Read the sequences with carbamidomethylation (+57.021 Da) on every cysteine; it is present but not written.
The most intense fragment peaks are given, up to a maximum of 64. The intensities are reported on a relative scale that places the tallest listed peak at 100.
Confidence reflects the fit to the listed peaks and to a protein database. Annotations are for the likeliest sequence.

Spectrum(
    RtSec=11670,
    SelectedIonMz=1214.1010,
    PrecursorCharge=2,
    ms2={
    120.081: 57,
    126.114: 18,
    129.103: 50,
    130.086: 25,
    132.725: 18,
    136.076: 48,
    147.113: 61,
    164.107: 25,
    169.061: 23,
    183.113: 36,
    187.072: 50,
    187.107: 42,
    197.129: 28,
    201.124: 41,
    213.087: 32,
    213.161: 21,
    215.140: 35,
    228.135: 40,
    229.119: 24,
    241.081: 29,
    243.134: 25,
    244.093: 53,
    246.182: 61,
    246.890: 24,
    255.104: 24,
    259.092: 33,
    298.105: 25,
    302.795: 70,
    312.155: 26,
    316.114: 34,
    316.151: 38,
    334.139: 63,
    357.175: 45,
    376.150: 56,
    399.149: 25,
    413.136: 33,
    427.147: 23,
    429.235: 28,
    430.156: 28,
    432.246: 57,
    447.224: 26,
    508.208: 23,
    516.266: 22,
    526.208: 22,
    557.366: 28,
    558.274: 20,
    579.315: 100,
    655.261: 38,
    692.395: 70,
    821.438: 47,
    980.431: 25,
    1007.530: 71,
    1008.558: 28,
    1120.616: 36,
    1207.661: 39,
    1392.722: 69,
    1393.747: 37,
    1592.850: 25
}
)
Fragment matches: imm F at 120.081, y1-H2O at 129.103, y1-NH3 at 130.086, imm Y at 136.076, y1 at 147.113, int(EG-H2O) at 169.061, int(TV-H2O) at 183.113, int(EG) at 187.072, int(SV) at 187.107, int(TV) at 201.124, int(EI-CO) at 215.140, b2 at 228.135, int(VE) at 229.119, int(EE-H2O) at 241.081, int(EI) at 243.134, int(NE) at 244.093, y2 at 246.182, int(EE) at 259.092, int(EGE-H2O) at 298.105, int(EGE) at 316.114, int(SVE) at 316.151, int(FAD) at 334.139, b3 at 357.175, int(ISVE) at 429.235, int(NEGE) at 430.156, y4 at 432.246, int(IFAD) at 447.224, b5-NH3 at 526.208, y5 at 579.315, b6-NH3 at 655.261, y6 at 692.395, y7 at 821.438, y9 at 1007.530, y10 at 1120.616, y11 at 1207.661, y13 at 1392.722, y15 at 1592.850
Putative peptide: LNEGEEYTVGQSISVEIFADVK - 99%
Modifications: none | Mass error: +0.9 ppm | Explained intensity: 72% | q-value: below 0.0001 | Taxon: Proteus mirabilis

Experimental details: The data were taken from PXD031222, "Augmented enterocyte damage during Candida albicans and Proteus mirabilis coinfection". The study's record names Candida albicans and Proteus mirabilis HI4320. The proteins had been digested by trypsin. Instrument for these spectra: Q Exactive HF.